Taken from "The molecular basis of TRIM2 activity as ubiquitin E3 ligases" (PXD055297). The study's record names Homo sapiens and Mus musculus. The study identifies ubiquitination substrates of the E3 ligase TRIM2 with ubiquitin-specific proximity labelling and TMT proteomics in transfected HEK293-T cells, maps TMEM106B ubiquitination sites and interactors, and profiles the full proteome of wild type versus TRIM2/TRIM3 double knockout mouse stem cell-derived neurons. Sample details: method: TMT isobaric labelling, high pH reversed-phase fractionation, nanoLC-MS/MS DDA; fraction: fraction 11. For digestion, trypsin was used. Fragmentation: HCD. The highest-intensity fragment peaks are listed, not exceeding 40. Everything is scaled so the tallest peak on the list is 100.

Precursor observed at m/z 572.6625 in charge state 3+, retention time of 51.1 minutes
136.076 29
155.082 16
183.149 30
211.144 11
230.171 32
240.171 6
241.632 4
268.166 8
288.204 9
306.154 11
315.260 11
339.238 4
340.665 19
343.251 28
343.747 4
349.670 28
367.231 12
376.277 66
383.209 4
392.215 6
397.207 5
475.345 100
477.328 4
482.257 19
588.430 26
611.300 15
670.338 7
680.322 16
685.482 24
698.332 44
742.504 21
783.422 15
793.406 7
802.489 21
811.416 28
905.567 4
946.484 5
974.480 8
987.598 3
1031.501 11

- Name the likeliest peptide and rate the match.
  (tmt)-HDESLYGPIVK(tmt) [high, 99%]

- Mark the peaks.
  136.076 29 imm. Y
155.082 16 internal GP
183.149 30 internal PI-CO
211.144 11 internal PI
230.171 32 cleaved tag
240.171 6 none
241.632 4 b2++
268.166 8 internal GPI
288.204 9 none
306.154 11 b3++
315.260 11 none
339.238 4 a1
340.665 19 b4-H2O++
343.251 28 none
343.747 4 none
349.670 28 b4++
367.231 12 b1
376.277 66 y1
383.209 4 none
392.215 6 none
397.207 5 b5-H2O++
475.345 100 y2
477.328 4 none
482.257 19 b2
588.430 26 y3
611.300 15 b3
670.338 7 a4
680.322 16 b4-H2O
685.482 24 y4
698.332 44 b4
742.504 21 y5
783.422 15 a5
793.406 7 b5-H2O
802.489 21 none
811.416 28 b5
905.567 4 y6
946.484 5 a6
974.480 8 b6
987.598 3 none
1031.501 11 b7

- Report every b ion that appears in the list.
  b1, b2, b3, b4, b5, b6 and b7.

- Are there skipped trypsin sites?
  No missed cleavages.